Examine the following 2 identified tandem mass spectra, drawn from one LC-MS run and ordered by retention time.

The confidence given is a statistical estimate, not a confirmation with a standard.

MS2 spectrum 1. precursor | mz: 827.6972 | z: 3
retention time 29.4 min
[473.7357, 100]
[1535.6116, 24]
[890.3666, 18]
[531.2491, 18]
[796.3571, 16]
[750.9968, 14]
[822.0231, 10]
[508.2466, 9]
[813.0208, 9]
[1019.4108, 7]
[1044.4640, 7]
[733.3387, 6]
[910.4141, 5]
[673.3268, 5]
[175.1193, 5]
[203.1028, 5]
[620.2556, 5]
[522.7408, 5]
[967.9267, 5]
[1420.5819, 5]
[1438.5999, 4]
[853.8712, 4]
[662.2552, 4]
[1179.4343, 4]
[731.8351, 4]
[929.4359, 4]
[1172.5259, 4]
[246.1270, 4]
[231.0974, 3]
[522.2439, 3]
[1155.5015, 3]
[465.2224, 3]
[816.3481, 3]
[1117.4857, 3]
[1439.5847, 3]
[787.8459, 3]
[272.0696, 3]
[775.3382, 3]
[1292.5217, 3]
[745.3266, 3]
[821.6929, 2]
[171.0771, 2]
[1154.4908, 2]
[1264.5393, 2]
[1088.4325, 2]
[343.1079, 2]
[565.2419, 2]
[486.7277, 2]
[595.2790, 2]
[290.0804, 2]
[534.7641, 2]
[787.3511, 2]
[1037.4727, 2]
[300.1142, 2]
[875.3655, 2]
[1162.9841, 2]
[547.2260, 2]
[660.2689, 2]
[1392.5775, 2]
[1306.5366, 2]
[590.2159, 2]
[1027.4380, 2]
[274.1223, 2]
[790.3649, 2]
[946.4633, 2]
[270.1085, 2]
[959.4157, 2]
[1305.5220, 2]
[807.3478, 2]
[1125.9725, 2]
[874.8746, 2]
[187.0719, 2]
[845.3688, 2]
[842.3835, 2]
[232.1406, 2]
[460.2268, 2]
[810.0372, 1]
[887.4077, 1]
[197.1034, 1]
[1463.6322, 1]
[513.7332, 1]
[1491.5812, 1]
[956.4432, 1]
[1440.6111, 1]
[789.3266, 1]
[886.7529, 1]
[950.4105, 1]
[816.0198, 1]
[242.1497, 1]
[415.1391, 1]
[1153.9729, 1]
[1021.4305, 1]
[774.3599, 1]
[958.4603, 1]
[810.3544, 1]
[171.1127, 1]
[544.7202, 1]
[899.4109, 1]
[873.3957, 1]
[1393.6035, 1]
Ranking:
  TEC(cam)RDIDEC(cam)LQN(deam)GRIC(cam)NNGR | 99%
Modified residues: carbamidomethylation on C3, carbamidomethylation on C9, deamidation on N12 and carbamidomethylation on C16 | Precursor error: +4.3 ppm | Matched intensity: 74%
Fragment ions: 175.12 y1, 203.10 a2, 231.10 b2, 232.14 y2, 242.15 internal-LQ, 246.13 internal-C(cam)L-CO, 272.07 internal-EC(cam)-H2O, 274.12 internal-C(cam)L, 290.08 internal-EC(cam), 460.23 y4, 465.22 y8-NH3^2, 473.74 y8^2, 522.74 y9-NH3^2, 531.25 y9^2, 547.23 b4, 595.28 y10^2, 620.26 y5, 662.26 b5, 731.84 y12^2, 733.34 y6, 751.00 y18^3, 775.34 b6, 787.35 y13-H2O^2, 787.85 y13-NH3^2, 796.36 y13^2, 821.69 precursor-H2O^3, 822.02 precursor-NH3^3, 853.87 y14^2, 874.87 b14^2, 890.37 b7, 910.41 y15^2, 929.44 y8-NH3, 946.46 y8, 959.42 y16-NH3^2, 967.93 y16^2, 1019.41 b8, 1037.47 y17-NH3^2, 1044.46 y9-NH3, 1117.49 y18-NH3^2, 1153.97 b19^2, 1172.53 y10-NH3, 1179.43 b9, 1292.52 b10, 1420.58 b11, 1535.61 b12

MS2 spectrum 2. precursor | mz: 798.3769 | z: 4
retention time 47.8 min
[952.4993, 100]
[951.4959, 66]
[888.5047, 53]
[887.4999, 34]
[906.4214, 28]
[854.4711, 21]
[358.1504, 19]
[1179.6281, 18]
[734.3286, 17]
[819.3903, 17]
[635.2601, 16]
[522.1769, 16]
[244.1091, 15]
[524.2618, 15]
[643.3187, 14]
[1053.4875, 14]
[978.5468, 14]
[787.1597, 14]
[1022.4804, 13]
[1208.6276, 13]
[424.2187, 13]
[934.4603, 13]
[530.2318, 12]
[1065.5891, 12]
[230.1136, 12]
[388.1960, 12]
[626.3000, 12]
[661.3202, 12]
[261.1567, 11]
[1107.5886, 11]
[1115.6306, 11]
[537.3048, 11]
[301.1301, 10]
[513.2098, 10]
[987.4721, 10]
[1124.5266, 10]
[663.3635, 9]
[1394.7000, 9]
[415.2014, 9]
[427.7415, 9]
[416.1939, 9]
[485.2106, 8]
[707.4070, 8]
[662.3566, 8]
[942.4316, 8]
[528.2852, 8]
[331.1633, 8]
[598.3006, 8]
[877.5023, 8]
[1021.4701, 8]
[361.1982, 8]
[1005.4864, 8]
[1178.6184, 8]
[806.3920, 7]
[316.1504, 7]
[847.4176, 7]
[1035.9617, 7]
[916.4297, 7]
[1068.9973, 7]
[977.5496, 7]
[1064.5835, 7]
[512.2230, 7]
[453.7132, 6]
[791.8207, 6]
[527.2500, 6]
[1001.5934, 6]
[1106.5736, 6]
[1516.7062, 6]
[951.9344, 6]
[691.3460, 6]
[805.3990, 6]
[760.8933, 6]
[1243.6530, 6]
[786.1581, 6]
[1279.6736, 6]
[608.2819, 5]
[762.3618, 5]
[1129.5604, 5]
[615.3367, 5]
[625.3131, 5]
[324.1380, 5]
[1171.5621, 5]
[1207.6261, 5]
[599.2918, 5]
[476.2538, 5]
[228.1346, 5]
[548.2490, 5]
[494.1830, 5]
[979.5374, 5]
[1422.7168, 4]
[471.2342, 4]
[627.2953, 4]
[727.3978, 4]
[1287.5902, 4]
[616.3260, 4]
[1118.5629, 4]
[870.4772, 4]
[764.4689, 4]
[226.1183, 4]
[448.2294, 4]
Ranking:
  (ac)-C(cam)SPHLVLSALTSDNHGATYAFSGTHYWR | 90%
Modified residues: acetylation on the N-terminus and carbamidomethylation on C1 | Precursor error: +1.8 ppm | Matched intensity: 13%
Fragment ions: 331.16 y4^2, 361.20 y2, 453.71 y7^2, 524.26 y3, 527.25 y8^2, 661.32 y4, 762.36 y5, 819.39 y6, 906.42 y7, 1035.96 y18^2, 1053.49 y8, 1124.53 y9, 1287.59 y10, 1516.71 y13

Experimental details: The sample material stems from Homo sapiens. Conditioned medium fractionated with 30 kDa and 3 kDa spin filters; cell lysate short SDS-PAGE and in-gel digestion; nanoUPLC C18 reversed phase coupled to a Q Exactive Plus, positive mode, top-12 HCD, label-free. Sample conditions: strain: primary adipose-derived stem cells; medium: StemPro E8 serum- and albumin-free medium; time: 24 h preconditioning; method: nanoUPLC C18 reversed phase, Q Exactive Plus, positive mode, label-free. The proteins were cleaved with trypsin. Peptide fragmentation: HCD.